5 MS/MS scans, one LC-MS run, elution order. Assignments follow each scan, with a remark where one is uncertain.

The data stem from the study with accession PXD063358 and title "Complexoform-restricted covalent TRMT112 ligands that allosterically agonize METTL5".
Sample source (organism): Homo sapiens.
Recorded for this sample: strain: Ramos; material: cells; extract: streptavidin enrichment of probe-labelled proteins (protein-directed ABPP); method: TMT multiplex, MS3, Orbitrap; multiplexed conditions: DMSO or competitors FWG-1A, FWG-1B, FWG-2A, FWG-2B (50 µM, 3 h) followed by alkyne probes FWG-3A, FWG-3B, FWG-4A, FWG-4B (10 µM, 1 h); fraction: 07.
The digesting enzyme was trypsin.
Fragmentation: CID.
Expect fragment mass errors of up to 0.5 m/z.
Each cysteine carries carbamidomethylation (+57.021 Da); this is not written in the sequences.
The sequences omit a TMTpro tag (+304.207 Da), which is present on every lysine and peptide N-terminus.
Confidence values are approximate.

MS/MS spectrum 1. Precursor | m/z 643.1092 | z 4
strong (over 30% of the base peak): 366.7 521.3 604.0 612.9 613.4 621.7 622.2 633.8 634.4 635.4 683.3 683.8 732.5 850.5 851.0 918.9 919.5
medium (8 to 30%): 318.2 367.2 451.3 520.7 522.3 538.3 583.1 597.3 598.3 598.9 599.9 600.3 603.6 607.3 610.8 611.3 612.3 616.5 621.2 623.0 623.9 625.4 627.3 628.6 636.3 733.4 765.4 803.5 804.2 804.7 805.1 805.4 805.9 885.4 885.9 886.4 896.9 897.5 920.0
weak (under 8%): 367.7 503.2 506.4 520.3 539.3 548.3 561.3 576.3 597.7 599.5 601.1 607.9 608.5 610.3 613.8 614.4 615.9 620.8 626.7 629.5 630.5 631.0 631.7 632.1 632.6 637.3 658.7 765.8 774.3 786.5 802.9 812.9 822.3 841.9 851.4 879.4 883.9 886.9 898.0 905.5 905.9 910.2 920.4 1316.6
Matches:
1) SEPPAPRPGPPPGTGHPPSK via the M+1 peak (very strong)
Modifications: only the fixed ones
Backbone bonds with an ion: 9 of 19
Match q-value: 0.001
Fragment ions:
m/z 318.2: y3++
m/z 366.7: y4++
m/z 451.3: y1+
m/z 521.3: b2+
m/z 522.3: b2+ iso1
m/z 538.3: y2+
m/z 539.3: y2+ iso1
m/z 597.3: b9++
m/z 600.3: b3-H2O+
m/z 613.4: b16+++
m/z 683.8: y18+++
m/z 732.5: y4+
m/z 733.4: y4+ iso1
m/z 765.4: y13++
m/z 786.5: b5+
m/z 851.0: b15++
m/z 919.5: b16++

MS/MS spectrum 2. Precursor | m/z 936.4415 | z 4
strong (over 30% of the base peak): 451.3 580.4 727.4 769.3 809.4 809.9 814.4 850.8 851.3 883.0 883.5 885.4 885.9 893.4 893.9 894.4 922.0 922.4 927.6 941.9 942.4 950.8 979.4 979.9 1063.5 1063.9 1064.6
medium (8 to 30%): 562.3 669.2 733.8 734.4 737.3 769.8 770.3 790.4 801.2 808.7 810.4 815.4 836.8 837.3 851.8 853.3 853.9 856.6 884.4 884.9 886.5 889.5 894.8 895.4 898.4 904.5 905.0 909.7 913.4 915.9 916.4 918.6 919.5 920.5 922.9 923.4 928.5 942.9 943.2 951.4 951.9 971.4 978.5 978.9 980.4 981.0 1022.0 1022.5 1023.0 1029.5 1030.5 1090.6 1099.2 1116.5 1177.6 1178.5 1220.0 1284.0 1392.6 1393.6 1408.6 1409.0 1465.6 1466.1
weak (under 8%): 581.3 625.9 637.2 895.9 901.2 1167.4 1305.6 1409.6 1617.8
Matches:
1) NSMHVDM[Dioxidation]ADEAYSIGPAPSQQSYLSM[Oxidation]EK (moderate)
2) NSM[Dioxidation]HVDMADEAYSIGPAPSQQSYLSM[Oxidation]EK (very weak)
Fragment ions under the best match:
m/z 451.3: y1+
m/z 562.3: y2-H2O+
m/z 580.4: y2+
m/z 581.3: y2+ iso1
m/z 637.2: b3+
m/z 669.2: b9++
m/z 727.4: y3+
m/z 733.8: b10++
m/z 769.3: b11++
m/z 814.4: y4+
m/z 815.4: y4+ iso1
m/z 850.8: b12++
m/z 893.4: y13++
m/z 922.0: y14++
m/z 927.6: y5+
m/z 928.5: y5+ iso1
m/z 950.8: b14++
m/z 978.5: y15++
m/z 979.4: b15++
m/z 1022.5: y16++
m/z 1063.9: b17++
m/z 1090.6: y6+
m/z 1177.6: y7+
m/z 1178.5: y7+ iso1
m/z 1220.0: b20++
m/z 1284.0: b21++
m/z 1305.6: y8+
m/z 1409.0: b23++
m/z 1465.6: b24++
m/z 1617.8: y11+

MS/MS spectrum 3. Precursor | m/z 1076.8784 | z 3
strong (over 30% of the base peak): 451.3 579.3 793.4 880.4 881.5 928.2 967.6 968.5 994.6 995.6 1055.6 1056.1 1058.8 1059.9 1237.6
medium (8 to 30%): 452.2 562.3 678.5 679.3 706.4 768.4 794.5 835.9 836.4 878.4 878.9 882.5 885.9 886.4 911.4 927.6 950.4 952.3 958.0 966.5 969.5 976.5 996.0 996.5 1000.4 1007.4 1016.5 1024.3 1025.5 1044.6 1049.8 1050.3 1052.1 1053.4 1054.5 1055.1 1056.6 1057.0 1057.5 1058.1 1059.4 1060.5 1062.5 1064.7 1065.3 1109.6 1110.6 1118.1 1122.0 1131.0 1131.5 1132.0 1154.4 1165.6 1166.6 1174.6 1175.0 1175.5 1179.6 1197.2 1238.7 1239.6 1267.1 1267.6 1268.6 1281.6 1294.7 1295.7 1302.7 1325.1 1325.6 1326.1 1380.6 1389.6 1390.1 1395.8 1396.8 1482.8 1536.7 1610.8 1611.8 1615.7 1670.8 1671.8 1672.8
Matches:
1) FTSQLLDQ[Deamidated]GTSQCYDVLSSDVQK (weak)
2) FTSQLLDQGTSQ[Deamidated]CYDVLSSDVQK (weak)
Fragment ions under the best match:
m/z 451.3: y1+
m/z 562.3: y2-NH3+
m/z 579.3: y2+
m/z 678.5: y3+
m/z 679.3: y3+ iso1
m/z 768.4: b4+
m/z 793.4: y4+
m/z 794.5: y4+ iso1
m/z 880.4: y5+
m/z 881.5: b5+
m/z 882.5: b5+ iso1
m/z 886.4: b13++
m/z 967.6: y6+ or y14++
m/z 994.6: b6+
m/z 995.6: b6+ iso1
m/z 996.0: y15++
m/z 1109.6: b7+
m/z 1110.6: b7+ iso1
m/z 1118.1: y17++
m/z 1131.5: b17++
m/z 1174.6: y18++
m/z 1179.6: y8+
m/z 1294.7: y9+
m/z 1325.6: b21++
m/z 1389.6: b22++ or y22++
m/z 1396.8: b10+
m/z 1611.8: b12+

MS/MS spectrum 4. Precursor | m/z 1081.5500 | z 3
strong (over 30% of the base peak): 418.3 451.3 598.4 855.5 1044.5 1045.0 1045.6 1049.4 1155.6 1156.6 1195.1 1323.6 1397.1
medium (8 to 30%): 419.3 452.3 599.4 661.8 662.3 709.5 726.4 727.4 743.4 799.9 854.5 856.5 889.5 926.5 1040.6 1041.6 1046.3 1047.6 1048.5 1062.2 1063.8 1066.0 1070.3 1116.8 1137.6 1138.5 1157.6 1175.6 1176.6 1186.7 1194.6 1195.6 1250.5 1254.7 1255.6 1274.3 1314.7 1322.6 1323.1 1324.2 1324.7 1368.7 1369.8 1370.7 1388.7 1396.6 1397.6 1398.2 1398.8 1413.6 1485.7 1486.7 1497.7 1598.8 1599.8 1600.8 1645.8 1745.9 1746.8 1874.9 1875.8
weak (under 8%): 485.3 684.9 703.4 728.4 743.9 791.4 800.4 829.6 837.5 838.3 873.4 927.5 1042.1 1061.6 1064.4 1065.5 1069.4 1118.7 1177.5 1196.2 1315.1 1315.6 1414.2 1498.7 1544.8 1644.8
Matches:
1) LPSTGEGTQFYLFENVDNAQQ[Deamidated]FK (weak)
2) LPSTGEGTQFYLFENVDNAQ[Deamidated]QFK (weak)
Fragment ions under the best match:
m/z 418.3: b1+
m/z 419.3: b1+ iso1
m/z 451.3: y1+
m/z 452.3: y1+ iso1
m/z 598.4: y2+
m/z 599.4: y2+ iso1
m/z 684.9: y9++
m/z 703.4: b4+
m/z 709.5: y3-H2O+
m/z 727.4: y3+
m/z 728.4: y3+ iso1
m/z 743.4: b11++
m/z 799.9: b12++
m/z 837.5: y4-H2O+
m/z 855.5: y4+
m/z 856.5: y4+ iso1
m/z 873.4: b13++
m/z 889.5: b6+
m/z 926.5: y5+
m/z 927.5: y5+ iso1
m/z 1040.6: y6+
m/z 1041.6: y6+ iso1
m/z 1045.0: b16++
m/z 1047.6: b8+
m/z 1048.5: b8+ iso1
m/z 1137.6: y7-H2O+
m/z 1155.6: y7+
m/z 1156.6: y7+ iso1
m/z 1175.6: b9+
m/z 1176.6: b9+ iso1
m/z 1195.1: b19++
m/z 1254.7: y8+
m/z 1255.6: y8+ iso1
m/z 1323.6: b21++
m/z 1368.7: y9+
m/z 1369.8: y9+ iso1
m/z 1397.1: b22++
m/z 1413.6: y22++
m/z 1485.7: b11+
m/z 1486.7: b11+ iso1
m/z 1497.7: y10+
m/z 1498.7: y10+ iso1
m/z 1598.8: b12+
m/z 1599.8: b12+ iso1
m/z 1644.8: y11+
m/z 1745.9: b13+
m/z 1746.8: b13+ iso1
m/z 1874.9: b14+
m/z 1875.8: b14+ iso1

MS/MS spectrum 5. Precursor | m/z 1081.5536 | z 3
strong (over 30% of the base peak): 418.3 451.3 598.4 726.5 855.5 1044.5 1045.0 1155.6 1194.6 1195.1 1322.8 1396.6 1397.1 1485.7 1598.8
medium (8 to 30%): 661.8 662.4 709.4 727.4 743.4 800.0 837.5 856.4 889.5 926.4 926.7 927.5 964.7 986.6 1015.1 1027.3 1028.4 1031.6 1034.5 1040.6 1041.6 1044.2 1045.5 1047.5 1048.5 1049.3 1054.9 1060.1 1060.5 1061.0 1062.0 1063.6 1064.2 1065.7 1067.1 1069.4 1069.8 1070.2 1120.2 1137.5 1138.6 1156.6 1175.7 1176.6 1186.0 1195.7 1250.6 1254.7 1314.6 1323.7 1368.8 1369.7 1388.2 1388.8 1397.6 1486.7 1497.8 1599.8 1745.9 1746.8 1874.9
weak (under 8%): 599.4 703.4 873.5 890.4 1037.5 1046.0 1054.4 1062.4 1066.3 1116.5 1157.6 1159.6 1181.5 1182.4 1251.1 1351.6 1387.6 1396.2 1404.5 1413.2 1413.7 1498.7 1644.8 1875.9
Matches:
1) LPSTGEGTQFYLFENVDNAQ[Deamidated]QFK (moderate)
2) LPSTGEGTQFYLFENVDNAQQ[Deamidated]FK (very weak)
Fragment ions under the best match:
m/z 418.3: b1+
m/z 451.3: y1+
m/z 598.4: y2+
m/z 599.4: y2+ iso1
m/z 703.4: b4+
m/z 709.4: y3-NH3+
m/z 726.5: y3+
m/z 727.4: y3+ iso1
m/z 743.4: b11++
m/z 800.0: b12++
m/z 837.5: y4-H2O+
m/z 855.5: y4+
m/z 856.4: y4+ iso1
m/z 873.5: b13++
m/z 889.5: b6+
m/z 890.4: b6+ iso1
m/z 926.4: y5+
m/z 1034.5: y14++
m/z 1040.6: y6+
m/z 1041.6: y6+ iso1
m/z 1044.5: b16++
m/z 1047.5: b8+
m/z 1048.5: b8+ iso1
m/z 1138.6: y7-NH3+
m/z 1155.6: y7+
m/z 1156.6: y7+ iso1
m/z 1175.7: b9+
m/z 1176.6: b9+ iso1
m/z 1194.6: b19++
m/z 1254.7: y8+
m/z 1322.8: b10+
m/z 1323.7: b10+ iso1
m/z 1351.6: y9-NH3+
m/z 1368.8: y9+
m/z 1369.7: y9+ iso1
m/z 1387.6: b22-H2O++
m/z 1397.1: b22++
m/z 1413.2: y22++
m/z 1485.7: b11+
m/z 1486.7: b11+ iso1
m/z 1497.8: y10+
m/z 1498.7: y10+ iso1
m/z 1598.8: b12+
m/z 1599.8: b12+ iso1
m/z 1644.8: y11+
m/z 1745.9: b13+
m/z 1746.8: b13+ iso1
m/z 1874.9: b14+
m/z 1875.9: b14+ iso1